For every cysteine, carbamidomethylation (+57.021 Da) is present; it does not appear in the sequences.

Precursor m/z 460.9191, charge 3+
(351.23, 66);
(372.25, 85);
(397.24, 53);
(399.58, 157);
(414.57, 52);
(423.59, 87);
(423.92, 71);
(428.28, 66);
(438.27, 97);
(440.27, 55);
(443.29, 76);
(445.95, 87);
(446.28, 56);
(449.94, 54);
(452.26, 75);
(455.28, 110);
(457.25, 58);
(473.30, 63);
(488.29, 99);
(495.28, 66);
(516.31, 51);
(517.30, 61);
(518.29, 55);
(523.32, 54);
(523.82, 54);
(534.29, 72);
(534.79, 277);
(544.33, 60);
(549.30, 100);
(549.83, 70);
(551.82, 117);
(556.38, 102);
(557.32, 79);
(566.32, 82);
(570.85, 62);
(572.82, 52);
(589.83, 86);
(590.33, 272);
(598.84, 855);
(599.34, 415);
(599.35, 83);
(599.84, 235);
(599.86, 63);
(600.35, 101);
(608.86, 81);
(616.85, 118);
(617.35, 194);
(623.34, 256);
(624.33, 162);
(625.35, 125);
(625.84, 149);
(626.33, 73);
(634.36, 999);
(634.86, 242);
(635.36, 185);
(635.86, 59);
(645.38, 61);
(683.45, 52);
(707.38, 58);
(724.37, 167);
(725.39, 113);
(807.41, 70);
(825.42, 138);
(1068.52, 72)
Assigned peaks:
y12 2+: 634.36
y11 2+: 598.84
y10 2+: 534.79
y6: 623.34
y7: 724.37
y8: 825.42
p-H2O 3+: 455.28
b5: 556.38
y5-NH3: 549.30
y4: 438.27
y12 3+: 423.59
y11-H2O 2+: 589.83
y5: 566.32
y10: 1068.52
y8-H2O: 807.41
y3: 351.23
b4: 428.28
y7-NH3: 707.38
Sequence: LAKDKTTGQSKGF (secure)
PTMs: none
Elemental formula: C60H101N17O20
Theoretical neutral mass: 1379.7409 Da
Precursor mass error: -3.9 ppm
Intensity explained: 44%
Bond coverage: 10 of 12
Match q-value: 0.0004
Protein's organism: Homo sapiens
Observed mass: 1379.735 Da

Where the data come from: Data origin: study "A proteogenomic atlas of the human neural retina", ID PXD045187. The sample originates from Homo sapiens. The sample: material: neural retina; clinical group: healthy (no visual impairment). For digestion, chymotrypsin was used. The instrument used was timsTOF Pro 2. Low-resolution MS/MS; allow 0.5 m/z on fragment masses.